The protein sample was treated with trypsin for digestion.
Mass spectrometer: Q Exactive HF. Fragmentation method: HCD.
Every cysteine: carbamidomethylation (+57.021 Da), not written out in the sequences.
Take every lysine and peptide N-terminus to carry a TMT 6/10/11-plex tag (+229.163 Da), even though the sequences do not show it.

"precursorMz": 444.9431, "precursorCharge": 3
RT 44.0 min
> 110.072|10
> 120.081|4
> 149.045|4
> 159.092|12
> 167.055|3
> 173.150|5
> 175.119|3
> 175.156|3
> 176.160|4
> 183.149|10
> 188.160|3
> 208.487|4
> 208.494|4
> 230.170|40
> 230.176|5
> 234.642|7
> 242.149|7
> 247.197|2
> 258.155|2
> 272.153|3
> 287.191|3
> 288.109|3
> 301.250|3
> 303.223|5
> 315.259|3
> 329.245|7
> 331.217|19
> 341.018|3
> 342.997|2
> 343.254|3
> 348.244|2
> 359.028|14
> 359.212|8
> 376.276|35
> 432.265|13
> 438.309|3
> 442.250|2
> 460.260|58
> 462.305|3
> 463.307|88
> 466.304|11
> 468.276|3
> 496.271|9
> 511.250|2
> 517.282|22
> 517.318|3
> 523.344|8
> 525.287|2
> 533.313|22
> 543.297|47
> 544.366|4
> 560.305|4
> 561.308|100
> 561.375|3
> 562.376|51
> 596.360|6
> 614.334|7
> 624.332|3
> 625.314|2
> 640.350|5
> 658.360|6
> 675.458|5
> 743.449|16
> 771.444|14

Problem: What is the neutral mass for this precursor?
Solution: By the relation M = (m/z − 1.00728) × 3, M is 1331.807 Da.

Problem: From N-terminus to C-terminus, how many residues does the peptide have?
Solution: The peptide has 8 residues.

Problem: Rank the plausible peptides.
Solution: TETPIVSK
Probability correct: 99%

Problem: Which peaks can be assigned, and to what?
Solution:
  561.308 b3
  463.307 y2
  460.260 b2
  562.376 y3
  543.297 b3-H2O
  230.170 cleaved tag
  376.276 y1
  533.313 a3
  331.217 b1
  743.449 a5
  771.444 b5
  432.265 a2
  658.360 b4
  303.223 a1
  640.350 b4-H2O
  675.458 y4
  544.366 y3-H2O
  442.250 b2-H2O

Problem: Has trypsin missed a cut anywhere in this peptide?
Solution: No site was missed.

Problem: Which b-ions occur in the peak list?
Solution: b1, b2, b3, b4 and b5.